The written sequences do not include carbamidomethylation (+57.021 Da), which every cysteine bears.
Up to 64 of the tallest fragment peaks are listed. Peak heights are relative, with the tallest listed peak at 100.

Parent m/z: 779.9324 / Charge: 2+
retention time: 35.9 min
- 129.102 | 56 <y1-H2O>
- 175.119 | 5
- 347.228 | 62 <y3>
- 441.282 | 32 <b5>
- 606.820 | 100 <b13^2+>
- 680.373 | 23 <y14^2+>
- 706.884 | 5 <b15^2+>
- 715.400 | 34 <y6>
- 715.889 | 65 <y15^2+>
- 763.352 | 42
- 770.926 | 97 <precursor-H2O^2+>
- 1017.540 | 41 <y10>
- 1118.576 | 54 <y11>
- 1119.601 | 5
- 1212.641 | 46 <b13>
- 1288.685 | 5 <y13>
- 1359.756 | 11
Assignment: KAAGLTSGSARPN(deam)TVK
Match confidence: 0.99
Other possibilities: n/a
PTMs: deamidation on N13
Elemental formula: C65H115N21O23
Error: +1.8 ppm
Matched intensity: 91%
Bond coverage: 8 of 15
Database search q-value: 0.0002
From protein: Large ribosomal subunit protein uL11 (rplK, Q88QP5)
Protein positions: 82-97
Measured neutral mass: 1557.850 Da
Stretches of unproven order: G4-L5, S7-A10, R11-N13, T14-V15

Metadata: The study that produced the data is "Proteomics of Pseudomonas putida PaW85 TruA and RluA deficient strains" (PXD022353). The sample is from Pseudomonas putida KT2440. Conditions of this sample: strain: PaW85 (KT2440 isogenic); material: whole cells; genotype: rluA deletion; medium: M9 glucose + casamino acids; time: mid-log phase. The protease used was trypsin. Acquisition instrument: LTQ Orbitrap XL.